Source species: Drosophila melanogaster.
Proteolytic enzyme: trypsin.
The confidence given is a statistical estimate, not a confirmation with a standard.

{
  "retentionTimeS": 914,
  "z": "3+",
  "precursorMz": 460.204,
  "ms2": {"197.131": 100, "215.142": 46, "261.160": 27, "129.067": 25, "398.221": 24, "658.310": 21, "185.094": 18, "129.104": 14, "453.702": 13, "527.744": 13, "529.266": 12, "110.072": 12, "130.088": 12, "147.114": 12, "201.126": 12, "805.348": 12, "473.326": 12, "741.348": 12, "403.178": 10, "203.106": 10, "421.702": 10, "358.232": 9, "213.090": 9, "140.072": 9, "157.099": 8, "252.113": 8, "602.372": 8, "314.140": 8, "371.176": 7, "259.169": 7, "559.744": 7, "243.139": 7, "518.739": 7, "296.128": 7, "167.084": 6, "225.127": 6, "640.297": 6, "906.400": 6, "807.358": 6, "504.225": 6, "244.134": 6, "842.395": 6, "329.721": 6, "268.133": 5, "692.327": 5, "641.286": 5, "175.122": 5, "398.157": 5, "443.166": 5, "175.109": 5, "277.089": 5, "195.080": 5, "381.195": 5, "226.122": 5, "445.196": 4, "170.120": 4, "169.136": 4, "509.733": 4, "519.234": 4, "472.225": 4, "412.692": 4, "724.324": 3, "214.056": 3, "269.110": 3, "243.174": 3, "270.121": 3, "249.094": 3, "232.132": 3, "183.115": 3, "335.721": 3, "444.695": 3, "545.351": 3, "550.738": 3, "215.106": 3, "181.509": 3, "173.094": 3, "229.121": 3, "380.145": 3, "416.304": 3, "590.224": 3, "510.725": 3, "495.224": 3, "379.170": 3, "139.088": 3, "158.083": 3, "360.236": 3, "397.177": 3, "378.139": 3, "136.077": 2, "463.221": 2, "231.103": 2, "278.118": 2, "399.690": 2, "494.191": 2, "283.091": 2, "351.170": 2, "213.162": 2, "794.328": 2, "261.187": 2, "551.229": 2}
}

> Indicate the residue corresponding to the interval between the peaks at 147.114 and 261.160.
Delta = 114.046; match: asparagine (N) (residue mass 114.043).

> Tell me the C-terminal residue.
That is lysine (K).

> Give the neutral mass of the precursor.
1377.590 Da, the result of (m/z minus 1.00728) times 3.

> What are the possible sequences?
EIETTM(+15.99)EMHNK
Certainty: secure

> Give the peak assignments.
y1 (147.114); y2 (261.160); y3 (398.221); y4 (529.266); y5 (658.310); y6 (805.348); y6(2+) (403.178); y7 (906.400); y7(2+) (453.702); y8(2+) (504.225); b2 (243.139); y1-H2O (129.104); y1-NH3 (130.088); y2-NH3 (244.134); y3-NH3 (381.195); y5-H2O (640.297); y5-NH3 (641.286); y6-CH4SO (741.348); y6-CH4SO(2+) (371.176); y7-CH4SO (842.395); y7-CH4SO(2+) (421.702); y7-H2O(2+) (444.695); y8-CH4SO(2+) (472.225); y8-H2O(2+) (495.224); y9-H2O(2+) (559.744); b2-H2O (225.127); b9-H2O(2+) (550.738); a2 (215.142); int(TM(+15.99)E) (378.139); int(EMH-H2O) (380.145); int(EMH) (398.157); immonium H (110.072)

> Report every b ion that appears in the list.
b2.

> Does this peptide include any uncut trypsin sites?
No missed sites.

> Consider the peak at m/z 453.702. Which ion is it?
The ion y7(2+) gives the peak at m/z 453.702; it corresponds to the last 7 residues (TMEMHNK), charge 2+.